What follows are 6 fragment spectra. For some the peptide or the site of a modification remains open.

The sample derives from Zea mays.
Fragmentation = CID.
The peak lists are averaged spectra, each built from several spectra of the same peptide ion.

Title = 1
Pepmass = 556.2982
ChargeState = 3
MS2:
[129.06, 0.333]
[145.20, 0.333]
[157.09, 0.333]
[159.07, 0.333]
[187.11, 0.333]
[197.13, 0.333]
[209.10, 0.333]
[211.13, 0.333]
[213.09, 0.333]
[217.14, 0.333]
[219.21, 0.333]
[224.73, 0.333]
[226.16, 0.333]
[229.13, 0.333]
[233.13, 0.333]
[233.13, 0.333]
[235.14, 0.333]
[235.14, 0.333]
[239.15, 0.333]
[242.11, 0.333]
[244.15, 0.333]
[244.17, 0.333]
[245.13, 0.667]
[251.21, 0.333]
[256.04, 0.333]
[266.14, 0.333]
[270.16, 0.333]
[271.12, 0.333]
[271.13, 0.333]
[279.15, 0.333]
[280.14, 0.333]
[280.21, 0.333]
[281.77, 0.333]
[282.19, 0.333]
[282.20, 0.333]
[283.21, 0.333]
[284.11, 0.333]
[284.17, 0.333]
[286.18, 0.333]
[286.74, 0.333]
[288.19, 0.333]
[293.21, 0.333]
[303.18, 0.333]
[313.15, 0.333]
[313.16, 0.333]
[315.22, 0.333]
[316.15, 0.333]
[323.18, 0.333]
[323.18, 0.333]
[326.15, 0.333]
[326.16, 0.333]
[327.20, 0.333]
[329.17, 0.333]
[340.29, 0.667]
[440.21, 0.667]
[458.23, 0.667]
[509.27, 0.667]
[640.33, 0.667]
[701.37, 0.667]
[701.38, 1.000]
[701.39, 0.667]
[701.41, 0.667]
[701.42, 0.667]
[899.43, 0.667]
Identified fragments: 440.21 -> b5 | 701.39 -> y7 | 226.16 -> y2-18 | 244.17 -> y2 | 280.14 -> b3-18
Top hit: EPAAAPVSATAPFAAAPK (confidence 0.60); or something else (confidence 0.40)

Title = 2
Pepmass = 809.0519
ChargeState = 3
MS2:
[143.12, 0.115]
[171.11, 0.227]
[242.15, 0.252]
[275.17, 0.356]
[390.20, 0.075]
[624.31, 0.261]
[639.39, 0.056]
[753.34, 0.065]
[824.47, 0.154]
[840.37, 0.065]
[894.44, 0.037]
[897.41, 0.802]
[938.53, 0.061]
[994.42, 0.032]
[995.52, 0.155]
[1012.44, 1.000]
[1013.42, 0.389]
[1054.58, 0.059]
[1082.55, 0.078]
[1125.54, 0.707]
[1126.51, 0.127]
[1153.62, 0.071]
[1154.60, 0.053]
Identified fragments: 1012.44 -> y10 | 897.41 -> y9 | 1125.54 -> y11 | 1013.42 -> y10 13C | 275.17 -> y3 | 624.31 -> y6 | 242.15 -> b3 | 171.11 -> b2 | 995.52 -> b11 | 824.47 -> b9 | 143.12 -> a2 | 1082.55 -> b12 | 390.20 -> y4 | 1153.62 -> b13 | 840.37 -> y8 | 753.34 -> y7 | 938.53 -> b10 | 1054.58 -> a12 | 639.39 -> b7 | 994.42 -> y10-18
Top hit: GLAAGLRGQNGSAM[Oxidation]IDGSESFDGAK (confidence 0.99)
Modified residues: oxidation on M14
Calculated monoisotopic mass: 2424.1340 Da
Bonds covered: 16 of 24
Stretches of unproven order: G1-L2, A4-R7, G8-Q9, S20-F21, G23-K25

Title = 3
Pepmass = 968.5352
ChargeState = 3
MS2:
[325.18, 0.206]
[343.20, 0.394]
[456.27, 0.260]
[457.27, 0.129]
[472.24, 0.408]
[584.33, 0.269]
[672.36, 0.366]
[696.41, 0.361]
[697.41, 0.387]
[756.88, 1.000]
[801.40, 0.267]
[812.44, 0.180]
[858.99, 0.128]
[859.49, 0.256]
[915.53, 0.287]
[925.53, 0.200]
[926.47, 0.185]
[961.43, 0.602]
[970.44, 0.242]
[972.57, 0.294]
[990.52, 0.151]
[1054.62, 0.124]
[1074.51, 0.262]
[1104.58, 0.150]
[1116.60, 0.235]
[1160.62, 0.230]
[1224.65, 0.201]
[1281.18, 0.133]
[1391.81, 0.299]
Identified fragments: 756.88 -> y13(2+) | 961.43 -> y8 | 472.24 -> y4 | 697.41 -> b7 | 672.36 -> y6 | 696.41 -> b14(2+) | 1391.81 -> b14 | 915.53 -> b18(2+) | 584.33 -> b6 | 801.40 -> y7 | 1074.51 -> y9 | 456.27 -> b5 | 859.49 -> b17(2+) 13C | 1116.60 -> b21(2+) | 1160.62 -> y21(2+) | 325.18 -> b4-18 | 1224.65 -> y22(2+) | 925.53 -> b9 | 812.44 -> b8 | 1281.18 -> b24(2+) | 457.27 -> b5 13C | 858.99 -> b17(2+)
Top hit: GITAIQLDIKPAGIPLDIIC[Carbamidomethyl]ESLEPAR (confidence 0.99)
Modified residues: carbamidomethylation on C20
Calculated monoisotopic mass: 2902.5838 Da
Bonds covered: 13 of 26
Stretches of unproven order: G1-I5, K10-I14, P15-D17, S22-L23, P25-R27

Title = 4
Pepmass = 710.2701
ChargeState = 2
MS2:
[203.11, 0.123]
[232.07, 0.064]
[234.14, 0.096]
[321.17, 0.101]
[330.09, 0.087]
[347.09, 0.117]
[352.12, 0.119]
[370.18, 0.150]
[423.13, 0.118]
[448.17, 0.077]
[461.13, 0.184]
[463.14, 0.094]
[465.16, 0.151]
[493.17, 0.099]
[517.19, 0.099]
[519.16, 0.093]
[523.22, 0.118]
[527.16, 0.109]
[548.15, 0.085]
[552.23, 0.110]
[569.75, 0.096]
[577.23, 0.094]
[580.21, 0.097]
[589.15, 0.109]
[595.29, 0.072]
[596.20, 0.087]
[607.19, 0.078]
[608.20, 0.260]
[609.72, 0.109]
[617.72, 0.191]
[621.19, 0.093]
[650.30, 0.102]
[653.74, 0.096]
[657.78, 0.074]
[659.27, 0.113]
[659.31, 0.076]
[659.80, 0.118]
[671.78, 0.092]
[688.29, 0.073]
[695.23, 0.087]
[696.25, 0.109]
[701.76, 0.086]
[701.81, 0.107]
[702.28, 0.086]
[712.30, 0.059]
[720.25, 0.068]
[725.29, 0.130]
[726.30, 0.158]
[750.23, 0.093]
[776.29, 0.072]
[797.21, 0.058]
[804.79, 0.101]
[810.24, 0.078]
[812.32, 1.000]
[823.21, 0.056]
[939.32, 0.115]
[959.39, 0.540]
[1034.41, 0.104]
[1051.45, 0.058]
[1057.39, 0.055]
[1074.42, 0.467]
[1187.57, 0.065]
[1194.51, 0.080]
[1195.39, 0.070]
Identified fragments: 812.32 -> y8 | 959.39 -> y9 | 1074.42 -> y10 | 608.20 -> b6 | 617.72 -> y11(2+) | 461.13 -> b5 | 465.16 -> DFSD internal | 725.29 -> y7 | 423.13 -> C[Carbamidomethyl]DF internal | 523.22 -> y5 | 321.17 -> y3 | 580.21 -> a6 | 234.14 -> y2 | 695.23 -> b7 | 701.76 -> parent-17(2+) | 810.24 -> b8 | 232.07 -> AC[Carbamidomethyl] internal | 1057.39 -> y10-17
Top hit: GGAC[Carbamidomethyl]DFSDSSN[Deamidated]SSK (confidence 0.99)
Modified residues: carbamidomethylation on C4 and deamidation on N11
Calculated monoisotopic mass: 1418.5256 Da
Bonds covered: 9 of 13
Stretches of unproven order: G1-A3, S10-N11, S13-K14

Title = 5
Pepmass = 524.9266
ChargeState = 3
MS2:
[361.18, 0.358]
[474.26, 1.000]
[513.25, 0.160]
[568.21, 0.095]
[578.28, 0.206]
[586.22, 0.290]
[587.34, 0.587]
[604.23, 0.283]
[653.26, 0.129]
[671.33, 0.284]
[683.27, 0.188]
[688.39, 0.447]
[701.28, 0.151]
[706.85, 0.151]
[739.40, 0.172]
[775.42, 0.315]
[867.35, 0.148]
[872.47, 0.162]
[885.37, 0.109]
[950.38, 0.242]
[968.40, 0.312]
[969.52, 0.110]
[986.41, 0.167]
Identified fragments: 474.26 -> y4 | 587.34 -> y5 | 688.39 -> y6 | 361.18 -> y3 | 775.42 -> y7 | 968.40 -> b9-18 | 586.22 -> b5-18 | 604.23 -> b5 | 683.27 -> b6-18 | 986.41 -> b9 | 872.47 -> y8 | 701.28 -> b6 | 867.35 -> b8-18 | 969.52 -> y9 | 885.37 -> b8
Top hit: EYSHSPPSTLLEGR (confidence 0.99)
Modified residues: none
Calculated monoisotopic mass: 1571.7580 Da
Bonds covered: 7 of 13
Stretches of unproven order: E1-S5, E12-R14

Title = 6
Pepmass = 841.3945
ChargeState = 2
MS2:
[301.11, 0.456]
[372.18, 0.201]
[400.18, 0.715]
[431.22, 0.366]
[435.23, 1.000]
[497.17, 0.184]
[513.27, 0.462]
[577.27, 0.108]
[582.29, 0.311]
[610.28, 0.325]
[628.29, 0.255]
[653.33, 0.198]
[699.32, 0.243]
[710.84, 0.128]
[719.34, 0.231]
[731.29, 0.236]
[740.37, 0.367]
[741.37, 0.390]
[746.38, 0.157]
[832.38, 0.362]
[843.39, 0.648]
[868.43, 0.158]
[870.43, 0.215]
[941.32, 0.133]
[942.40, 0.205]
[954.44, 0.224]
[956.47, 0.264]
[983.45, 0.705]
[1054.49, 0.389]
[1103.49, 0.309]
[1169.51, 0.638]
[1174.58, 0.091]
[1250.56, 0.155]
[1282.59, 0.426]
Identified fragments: 435.23 -> y3 | 400.18 -> b4 | 983.45 -> y8 | 1169.51 -> y10 | 513.27 -> b5 | 301.11 -> b3 | 1282.59 -> y11 | 1054.49 -> y9 | 740.37 -> y6 | 832.38 -> parent-18(2+) | 610.28 -> b6-18 | 582.29 -> y4 | 628.29 -> b6 | 699.32 -> b7 | 942.40 -> b9 | 372.18 -> a4 | 653.33 -> y5 | 868.43 -> y7
Top hit: GDQVLDADQSAFPYR (confidence 0.99)
Modified residues: none
Calculated monoisotopic mass: 1680.7744 Da
Bonds covered: 10 of 14
Stretches of unproven order: G1-Q3, P13-R15